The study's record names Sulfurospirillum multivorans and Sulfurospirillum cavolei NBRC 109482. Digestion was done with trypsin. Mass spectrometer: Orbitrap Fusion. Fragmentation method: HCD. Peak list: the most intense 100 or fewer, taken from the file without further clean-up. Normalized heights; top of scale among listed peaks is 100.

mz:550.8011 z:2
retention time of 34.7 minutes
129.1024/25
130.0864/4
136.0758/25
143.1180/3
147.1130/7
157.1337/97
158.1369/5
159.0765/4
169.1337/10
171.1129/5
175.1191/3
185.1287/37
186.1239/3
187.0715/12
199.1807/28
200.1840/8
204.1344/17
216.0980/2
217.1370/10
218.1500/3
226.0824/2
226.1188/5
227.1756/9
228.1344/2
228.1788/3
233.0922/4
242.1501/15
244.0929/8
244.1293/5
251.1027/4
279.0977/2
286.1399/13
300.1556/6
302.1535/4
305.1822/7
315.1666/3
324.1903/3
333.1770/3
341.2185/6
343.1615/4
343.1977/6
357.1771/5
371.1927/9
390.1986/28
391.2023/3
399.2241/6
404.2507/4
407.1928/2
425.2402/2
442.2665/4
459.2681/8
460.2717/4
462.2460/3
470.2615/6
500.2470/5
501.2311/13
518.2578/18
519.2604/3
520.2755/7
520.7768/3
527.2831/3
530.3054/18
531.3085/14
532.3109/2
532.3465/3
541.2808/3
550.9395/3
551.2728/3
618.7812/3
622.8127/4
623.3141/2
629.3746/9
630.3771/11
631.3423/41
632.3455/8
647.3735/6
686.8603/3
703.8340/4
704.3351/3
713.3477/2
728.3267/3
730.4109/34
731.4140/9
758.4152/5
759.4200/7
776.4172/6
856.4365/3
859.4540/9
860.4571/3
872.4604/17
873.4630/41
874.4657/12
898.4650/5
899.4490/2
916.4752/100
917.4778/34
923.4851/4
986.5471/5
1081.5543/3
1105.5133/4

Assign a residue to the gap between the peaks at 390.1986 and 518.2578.
The spacing of 128.0592 matches glutamine (Q), whose residue mass is 128.0586.

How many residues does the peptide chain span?
Number of residues: 11.

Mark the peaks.
129.10: y1-18, 130.09: y1-17, 143.12: LG-28 internal, 147.11: y1, 157.13: a2, 158.14: a2 isotope, 159.08: GE-28 internal, 171.11: LG internal, 185.13: b2, 186.12: y2-18, 187.07: GE internal, 204.13: y2, 226.08: GEG-18 internal, 242.15: b3, 244.09: GEG internal, 286.14: GEV internal, 300.16: LGE internal, 315.17: y3-18, 333.18: y3, 341.22: VLQ internal, 343.20: a4, 371.19: b4, 390.20: y4, 391.20: y4 isotope, 399.22: LGEV internal, 442.27: a5, 470.26: b5, 500.25: y5-18, 501.23: y5-17, 518.26: y5, 519.26: y5 isotope, 631.34: y6, 632.35: y6 isotope, 730.41: y7, 731.41: y7 isotope, 859.45: y8, 860.46: y8 isotope, 898.47: y9-18, 899.45: y9-17, 916.48: y9, 917.48: y9 isotope

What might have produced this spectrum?
ALGEVLQGEGK [99%]